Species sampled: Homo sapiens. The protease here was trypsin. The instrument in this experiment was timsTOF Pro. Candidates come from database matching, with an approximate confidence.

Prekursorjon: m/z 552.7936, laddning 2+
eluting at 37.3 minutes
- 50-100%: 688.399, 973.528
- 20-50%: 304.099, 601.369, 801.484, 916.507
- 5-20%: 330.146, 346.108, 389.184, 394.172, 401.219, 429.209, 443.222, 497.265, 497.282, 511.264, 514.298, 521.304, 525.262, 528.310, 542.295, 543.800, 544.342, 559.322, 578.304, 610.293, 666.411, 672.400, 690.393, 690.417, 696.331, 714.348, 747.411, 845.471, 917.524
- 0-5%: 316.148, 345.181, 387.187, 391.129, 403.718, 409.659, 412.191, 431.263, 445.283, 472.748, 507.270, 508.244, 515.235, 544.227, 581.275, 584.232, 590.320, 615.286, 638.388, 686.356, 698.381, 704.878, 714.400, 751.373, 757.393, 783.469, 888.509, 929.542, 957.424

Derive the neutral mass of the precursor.
Applying (m/z − 1.00728) × 2 yields 1103.573 Da.

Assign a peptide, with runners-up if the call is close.
MGDLSGGQVLK
Estimated confidence: very strong

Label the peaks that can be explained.
304.10 = b3 | 316.15 = DLS internal | 544.34 = y5 | 601.37 = y6 | 688.40 = y7 | 783.47 = y8-18 | 801.48 = y8 | 916.51 = y9 | 973.53 = y10

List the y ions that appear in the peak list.
y5, y6, y7, y8, y9 and y10.